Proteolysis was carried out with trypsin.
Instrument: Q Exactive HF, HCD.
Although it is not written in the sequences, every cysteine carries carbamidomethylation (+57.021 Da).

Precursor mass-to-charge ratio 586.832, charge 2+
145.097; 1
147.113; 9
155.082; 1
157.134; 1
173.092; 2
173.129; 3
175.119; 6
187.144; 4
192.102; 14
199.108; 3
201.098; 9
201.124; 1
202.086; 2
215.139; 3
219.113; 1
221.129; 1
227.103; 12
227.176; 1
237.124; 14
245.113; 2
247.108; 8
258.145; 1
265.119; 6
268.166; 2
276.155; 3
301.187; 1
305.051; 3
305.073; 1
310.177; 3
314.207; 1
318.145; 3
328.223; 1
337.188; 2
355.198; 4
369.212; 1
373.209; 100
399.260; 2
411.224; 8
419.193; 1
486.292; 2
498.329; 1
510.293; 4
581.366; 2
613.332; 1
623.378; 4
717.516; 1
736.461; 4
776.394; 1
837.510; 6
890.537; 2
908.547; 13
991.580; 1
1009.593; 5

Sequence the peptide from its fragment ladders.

Charge 2+ and m/z 586.832 put the neutral mass of the precursor at 1171.649 Da.

Stepping through the y ions from the C-terminus, beginning from water plus a proton (19.018):
y1 147.113: +128.095 = K
y2 310.177: +163.064 = Y
y3 411.224: +101.047 = T
y4 510.293: +99.069 = V
y5 623.378: +113.085 = L/I
y6 736.461: +113.083 = L/I
y7 837.510: +101.049 = T
y8 908.547: +71.037 = A
y9 1009.593: +101.046 = T
Interval from the last y ion to the full peptide (MH+): 163.06 = Y

Spectrum assigned to YTATLLVTYK (calc. 1171.649 Da). Telling L from I takes more than these masses.

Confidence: 0.99
Peak annotations: y1 (147.11), a2 (237.12), b2-H2O (247.11), b2 (265.12), y2 (310.18), int LVT (314.21), b3-H2O (318.15), int TLL (328.22), int ATLL (399.26), y3 (411.22), b4-H2O (419.19), y4 (510.29), y5 (623.38), y6 (736.46), y7 (837.51), y8-H2O (890.54), y8 (908.55), y9-H2O (991.58), y9 (1009.59)